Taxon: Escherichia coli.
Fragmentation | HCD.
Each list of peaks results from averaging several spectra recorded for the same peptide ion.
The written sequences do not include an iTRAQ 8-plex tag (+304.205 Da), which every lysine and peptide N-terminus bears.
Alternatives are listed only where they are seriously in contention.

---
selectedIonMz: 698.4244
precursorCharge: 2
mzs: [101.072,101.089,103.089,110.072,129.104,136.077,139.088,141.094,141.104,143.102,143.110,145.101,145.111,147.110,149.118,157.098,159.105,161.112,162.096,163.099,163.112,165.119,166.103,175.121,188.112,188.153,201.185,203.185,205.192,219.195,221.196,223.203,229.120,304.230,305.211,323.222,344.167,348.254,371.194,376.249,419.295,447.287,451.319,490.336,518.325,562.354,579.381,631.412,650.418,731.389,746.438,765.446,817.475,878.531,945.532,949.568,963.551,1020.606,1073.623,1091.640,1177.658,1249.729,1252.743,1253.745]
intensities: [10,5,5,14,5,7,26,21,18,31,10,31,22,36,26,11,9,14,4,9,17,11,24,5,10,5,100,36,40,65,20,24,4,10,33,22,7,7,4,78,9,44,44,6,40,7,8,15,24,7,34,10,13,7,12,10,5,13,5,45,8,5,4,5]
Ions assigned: 451.32 = y1, 579.38 = y2, 650.42 = y3, 765.45 = y4, 878.53 = y5, 949.57 = y6, 1020.61 = y7, 376.25 = b1, 447.29 = b2, 518.33 = b3, 631.41 = b4, 746.44 = b5, 817.48 = b6, 945.53 = b7, 562.35 = y2-17, 348.25 = a1, 419.30 = a2, 490.34 = a3, 371.19 = internal AALD, 101.07 = Q immonium, 305.21 = cleaved tag
Leading candidate: AAALDAQK
How sure: high
Calculated mass: 1394.8343 Da | Intensity explained: 35%